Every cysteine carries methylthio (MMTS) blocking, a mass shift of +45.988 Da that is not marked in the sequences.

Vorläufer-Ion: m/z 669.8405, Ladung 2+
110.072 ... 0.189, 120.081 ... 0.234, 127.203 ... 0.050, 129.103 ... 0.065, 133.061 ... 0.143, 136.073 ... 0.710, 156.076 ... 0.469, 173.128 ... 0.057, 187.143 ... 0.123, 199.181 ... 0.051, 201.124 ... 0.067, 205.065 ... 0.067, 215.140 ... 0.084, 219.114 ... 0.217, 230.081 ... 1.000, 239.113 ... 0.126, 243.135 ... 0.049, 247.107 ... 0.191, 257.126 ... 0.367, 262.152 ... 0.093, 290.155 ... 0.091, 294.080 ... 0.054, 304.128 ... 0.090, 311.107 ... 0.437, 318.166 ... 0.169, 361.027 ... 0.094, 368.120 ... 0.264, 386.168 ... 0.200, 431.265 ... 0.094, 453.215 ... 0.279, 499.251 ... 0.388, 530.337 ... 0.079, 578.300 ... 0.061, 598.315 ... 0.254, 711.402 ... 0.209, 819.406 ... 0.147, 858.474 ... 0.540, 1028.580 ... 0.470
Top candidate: YM[Oxidation]GIFLVIETH (confidence 99%)
Modified residues: oxidation on M2; Molecular formula: C63H95N13O17S; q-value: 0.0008; Protein match: Mucin-5B (MUC5B, Q9HC84); Residues: 988-998; Taxon: Homo sapiens; Measured neutral mass: 1337.666 Da
Annotation:
156.076  y1
257.126  y2
386.168  y3
499.251  y4
598.315  y5
711.402  y6
858.474  y7
1028.580  y9
311.107  b2
239.113  y2-H2O
247.107  b2-CH4SO
304.128  b3-CH4SO
205.065  int M[Oxidation]G
215.140  int IE-CO
243.135  int IE
431.265  int GIFL
110.072  imm H
120.081  imm F

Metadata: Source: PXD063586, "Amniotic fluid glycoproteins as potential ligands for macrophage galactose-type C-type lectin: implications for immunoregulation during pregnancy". Organism: Homo sapiens. Sample conditions: material: amniotic fluid. Proteolytic enzyme: trypsin. MS/MS acquired on Orbitrap Exploris 480.